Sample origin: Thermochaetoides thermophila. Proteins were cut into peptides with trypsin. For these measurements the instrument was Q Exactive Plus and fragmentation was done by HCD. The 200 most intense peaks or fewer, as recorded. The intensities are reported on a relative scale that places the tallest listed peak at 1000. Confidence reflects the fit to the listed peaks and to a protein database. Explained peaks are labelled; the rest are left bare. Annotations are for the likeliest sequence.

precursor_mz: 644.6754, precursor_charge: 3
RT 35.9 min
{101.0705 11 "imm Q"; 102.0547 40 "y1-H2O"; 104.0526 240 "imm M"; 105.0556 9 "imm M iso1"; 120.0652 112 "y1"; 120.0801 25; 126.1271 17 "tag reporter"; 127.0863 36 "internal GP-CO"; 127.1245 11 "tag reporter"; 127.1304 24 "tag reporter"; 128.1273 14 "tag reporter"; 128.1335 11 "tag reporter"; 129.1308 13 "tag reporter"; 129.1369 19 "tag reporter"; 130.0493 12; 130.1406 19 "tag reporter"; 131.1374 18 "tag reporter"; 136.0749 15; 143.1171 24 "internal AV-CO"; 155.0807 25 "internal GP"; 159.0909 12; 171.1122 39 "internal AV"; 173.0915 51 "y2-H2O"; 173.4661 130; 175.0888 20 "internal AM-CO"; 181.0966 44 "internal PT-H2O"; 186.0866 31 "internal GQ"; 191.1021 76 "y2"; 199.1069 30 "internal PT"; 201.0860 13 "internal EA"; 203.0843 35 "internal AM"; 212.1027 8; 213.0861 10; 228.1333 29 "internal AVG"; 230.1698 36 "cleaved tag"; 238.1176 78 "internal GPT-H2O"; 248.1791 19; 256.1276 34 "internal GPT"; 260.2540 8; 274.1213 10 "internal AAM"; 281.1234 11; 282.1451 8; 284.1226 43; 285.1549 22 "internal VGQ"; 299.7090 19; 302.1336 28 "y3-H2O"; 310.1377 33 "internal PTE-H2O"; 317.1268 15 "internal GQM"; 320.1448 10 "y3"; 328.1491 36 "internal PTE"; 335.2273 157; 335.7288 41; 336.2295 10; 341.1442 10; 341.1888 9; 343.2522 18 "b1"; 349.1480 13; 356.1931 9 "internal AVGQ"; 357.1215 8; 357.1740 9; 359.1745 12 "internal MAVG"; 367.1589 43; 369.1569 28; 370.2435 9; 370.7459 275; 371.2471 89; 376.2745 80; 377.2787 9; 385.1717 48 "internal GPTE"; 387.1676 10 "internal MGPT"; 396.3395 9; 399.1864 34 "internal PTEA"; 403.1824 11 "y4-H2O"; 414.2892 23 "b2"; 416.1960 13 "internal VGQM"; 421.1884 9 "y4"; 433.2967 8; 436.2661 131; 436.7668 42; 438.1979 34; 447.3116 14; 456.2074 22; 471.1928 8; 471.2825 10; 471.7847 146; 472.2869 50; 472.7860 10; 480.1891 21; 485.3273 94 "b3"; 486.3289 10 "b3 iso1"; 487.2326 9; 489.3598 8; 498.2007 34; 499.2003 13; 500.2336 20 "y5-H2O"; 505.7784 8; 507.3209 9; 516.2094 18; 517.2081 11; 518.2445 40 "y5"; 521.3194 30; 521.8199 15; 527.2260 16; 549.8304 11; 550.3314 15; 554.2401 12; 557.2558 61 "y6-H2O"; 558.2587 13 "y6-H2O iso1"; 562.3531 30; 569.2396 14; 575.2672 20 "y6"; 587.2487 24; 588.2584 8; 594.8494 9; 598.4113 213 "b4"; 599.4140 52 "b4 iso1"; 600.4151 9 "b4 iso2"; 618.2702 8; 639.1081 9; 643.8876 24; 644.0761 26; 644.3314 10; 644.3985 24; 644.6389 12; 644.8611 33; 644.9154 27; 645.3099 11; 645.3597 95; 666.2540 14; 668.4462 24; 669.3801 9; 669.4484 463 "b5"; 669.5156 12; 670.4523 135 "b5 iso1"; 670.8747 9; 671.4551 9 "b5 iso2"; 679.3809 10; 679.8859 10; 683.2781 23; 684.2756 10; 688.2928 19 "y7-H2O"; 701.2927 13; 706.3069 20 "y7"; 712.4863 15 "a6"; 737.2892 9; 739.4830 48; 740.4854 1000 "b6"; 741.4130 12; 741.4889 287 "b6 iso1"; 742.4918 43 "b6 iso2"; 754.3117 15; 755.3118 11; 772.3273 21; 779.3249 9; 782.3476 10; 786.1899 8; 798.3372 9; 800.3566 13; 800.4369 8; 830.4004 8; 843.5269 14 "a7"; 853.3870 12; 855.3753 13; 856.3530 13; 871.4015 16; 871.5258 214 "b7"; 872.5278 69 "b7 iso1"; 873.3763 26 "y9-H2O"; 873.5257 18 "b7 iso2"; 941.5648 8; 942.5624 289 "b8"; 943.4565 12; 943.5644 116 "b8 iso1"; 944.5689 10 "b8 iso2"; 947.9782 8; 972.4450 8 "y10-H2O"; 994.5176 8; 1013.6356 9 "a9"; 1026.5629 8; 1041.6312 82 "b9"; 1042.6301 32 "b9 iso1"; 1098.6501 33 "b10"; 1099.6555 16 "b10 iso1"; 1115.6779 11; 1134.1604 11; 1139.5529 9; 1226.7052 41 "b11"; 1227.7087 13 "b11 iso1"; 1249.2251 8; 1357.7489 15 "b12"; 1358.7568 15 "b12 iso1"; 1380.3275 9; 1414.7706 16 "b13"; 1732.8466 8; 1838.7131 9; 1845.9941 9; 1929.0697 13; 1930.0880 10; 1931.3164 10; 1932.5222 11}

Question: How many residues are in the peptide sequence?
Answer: It has 18 residues.

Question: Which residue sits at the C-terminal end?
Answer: T, threonine.

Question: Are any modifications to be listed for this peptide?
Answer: The answer is yes: a TMT 6/10/11-plex tag on the N-terminus.

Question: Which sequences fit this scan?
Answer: [TMT6plex]-LAALAAMAVGQMGPTEAT 0.99